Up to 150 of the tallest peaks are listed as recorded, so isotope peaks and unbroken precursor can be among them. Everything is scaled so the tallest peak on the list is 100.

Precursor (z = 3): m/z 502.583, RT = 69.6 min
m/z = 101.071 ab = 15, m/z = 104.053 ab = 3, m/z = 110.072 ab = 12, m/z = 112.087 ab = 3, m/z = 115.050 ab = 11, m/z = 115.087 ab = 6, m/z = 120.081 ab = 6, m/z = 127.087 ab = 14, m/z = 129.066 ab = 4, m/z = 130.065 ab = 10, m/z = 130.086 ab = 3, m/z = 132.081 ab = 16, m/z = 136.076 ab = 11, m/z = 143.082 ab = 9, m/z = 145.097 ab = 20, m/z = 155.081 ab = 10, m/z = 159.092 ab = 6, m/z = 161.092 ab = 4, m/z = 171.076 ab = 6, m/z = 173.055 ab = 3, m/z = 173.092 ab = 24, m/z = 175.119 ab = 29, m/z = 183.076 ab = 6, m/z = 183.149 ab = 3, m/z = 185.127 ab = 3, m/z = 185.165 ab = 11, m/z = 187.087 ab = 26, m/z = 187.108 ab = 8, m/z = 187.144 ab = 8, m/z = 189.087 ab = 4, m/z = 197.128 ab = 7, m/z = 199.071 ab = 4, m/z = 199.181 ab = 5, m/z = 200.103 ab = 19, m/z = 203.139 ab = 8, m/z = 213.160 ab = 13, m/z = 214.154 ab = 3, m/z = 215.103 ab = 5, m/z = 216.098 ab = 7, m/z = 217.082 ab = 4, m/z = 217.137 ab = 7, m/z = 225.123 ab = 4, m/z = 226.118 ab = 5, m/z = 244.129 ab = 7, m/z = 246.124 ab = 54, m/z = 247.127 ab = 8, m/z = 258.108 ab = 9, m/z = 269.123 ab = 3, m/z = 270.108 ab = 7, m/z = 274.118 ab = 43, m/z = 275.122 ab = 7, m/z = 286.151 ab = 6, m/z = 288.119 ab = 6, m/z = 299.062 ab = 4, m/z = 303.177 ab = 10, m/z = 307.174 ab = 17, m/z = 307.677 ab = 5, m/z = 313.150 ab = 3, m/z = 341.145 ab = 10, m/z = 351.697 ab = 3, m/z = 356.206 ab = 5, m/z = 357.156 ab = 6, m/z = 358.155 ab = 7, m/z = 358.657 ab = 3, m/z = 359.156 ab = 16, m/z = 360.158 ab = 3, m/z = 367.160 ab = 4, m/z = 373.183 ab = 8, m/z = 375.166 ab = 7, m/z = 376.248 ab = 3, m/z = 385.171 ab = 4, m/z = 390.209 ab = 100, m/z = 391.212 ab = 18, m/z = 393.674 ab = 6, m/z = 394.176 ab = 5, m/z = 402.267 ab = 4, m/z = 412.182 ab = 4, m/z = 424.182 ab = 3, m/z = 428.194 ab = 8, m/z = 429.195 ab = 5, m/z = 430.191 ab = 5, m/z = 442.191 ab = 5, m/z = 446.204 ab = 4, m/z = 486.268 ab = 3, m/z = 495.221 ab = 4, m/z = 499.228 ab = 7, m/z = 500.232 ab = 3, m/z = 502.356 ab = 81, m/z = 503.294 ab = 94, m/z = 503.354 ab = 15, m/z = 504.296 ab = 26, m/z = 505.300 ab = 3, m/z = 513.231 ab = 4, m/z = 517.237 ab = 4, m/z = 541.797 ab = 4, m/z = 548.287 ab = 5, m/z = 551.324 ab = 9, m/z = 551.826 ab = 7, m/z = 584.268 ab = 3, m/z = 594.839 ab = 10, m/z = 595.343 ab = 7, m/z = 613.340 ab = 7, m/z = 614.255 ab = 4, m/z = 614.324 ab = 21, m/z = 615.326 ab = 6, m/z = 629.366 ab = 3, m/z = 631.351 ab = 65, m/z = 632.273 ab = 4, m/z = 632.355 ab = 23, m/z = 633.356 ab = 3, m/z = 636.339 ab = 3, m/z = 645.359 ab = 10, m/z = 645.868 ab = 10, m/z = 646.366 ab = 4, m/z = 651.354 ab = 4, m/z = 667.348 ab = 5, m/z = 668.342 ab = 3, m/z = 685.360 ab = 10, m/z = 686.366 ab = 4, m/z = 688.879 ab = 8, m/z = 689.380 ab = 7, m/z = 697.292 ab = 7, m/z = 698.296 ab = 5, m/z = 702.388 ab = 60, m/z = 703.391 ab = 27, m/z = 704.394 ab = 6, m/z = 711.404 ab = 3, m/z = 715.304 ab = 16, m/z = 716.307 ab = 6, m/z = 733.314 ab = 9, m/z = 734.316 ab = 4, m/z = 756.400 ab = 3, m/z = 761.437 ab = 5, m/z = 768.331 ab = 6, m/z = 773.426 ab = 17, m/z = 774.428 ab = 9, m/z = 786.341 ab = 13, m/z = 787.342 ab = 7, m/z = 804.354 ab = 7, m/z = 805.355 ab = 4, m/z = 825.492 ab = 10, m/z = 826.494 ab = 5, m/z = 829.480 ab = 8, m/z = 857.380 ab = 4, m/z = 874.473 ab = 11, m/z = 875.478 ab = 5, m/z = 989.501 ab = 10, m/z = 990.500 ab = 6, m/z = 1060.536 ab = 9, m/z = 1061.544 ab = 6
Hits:
  SWTAADTAAQISQR [very high]
Mods: none; Precursor neutral mass: 1504.727 Da
Peaks accounted for:
101.071: imm Q
112.087: imm R-NH3
115.087: int(AA-CO)
143.082: int(AA)
145.097: int(TA-CO)
155.081: int(TA-H2O)
159.092: imm W
173.092: int(TA)
175.119: y1
189.087: int(DT-CO)
199.071: int(DT-H2O)
200.103: int(AQ)
216.098: int(SQ)
217.082: int(DT)
226.118: int(TAA-H2O)
244.129: int(TAA)
246.124: a2
247.127: a2 M+1
258.108: int(AAD)
270.108: int(ADT-H2O)
274.118: b2
275.122: b2 M+1
286.151: y2-NH3
288.119: int(ADT)
303.177: y2
307.174: y5-H2O 2+
307.677: y5-H2O 2+ M+1
351.697: y6 2+
357.156: b3-H2O
359.156: int(TAAD)
360.158: int(TAAD) M+1
373.183: y3-NH3
375.166: b3
390.209: y3
391.212: y3 M+1
428.194: b4-H2O
446.204: b4
486.268: y4-NH3
499.228: b5-H2O
500.232: b5-H2O M+1
517.237: b5
613.340: y5-H2O
614.255: b6-H2O
614.324: y5-NH3
615.326: y5-NH3 M+1
631.351: y5
632.273: b6
632.355: y5 M+1
633.356: y5 M+2
685.360: y6-NH3
686.366: y6-NH3 M+1
702.388: y6
703.391: y6 M+1
704.394: y6 M+2
715.304: b7-H2O
716.307: b7-H2O M+1
733.314: b7
734.316: b7 M+1
756.400: y7-NH3
773.426: y7
774.428: y7 M+1
786.341: b8-H2O
787.342: b8-H2O M+1
804.354: b8
805.355: b8 M+1
857.380: b9-H2O
874.473: y8
875.478: y8 M+1
989.501: y9
990.500: y9 M+1
1060.536: y10
1061.544: y10 M+1

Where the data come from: Source organism: Homo sapiens. Recorded for this sample: strain: Kit225; material: T-cells; silac mix: unstimulated (light), IL-2 5 min (medium), IL-15 5 min (heavy); method: triple SILAC, Q Exactive; extract: phosphotyrosine immunoprecipitation. Fragmentation = HCD.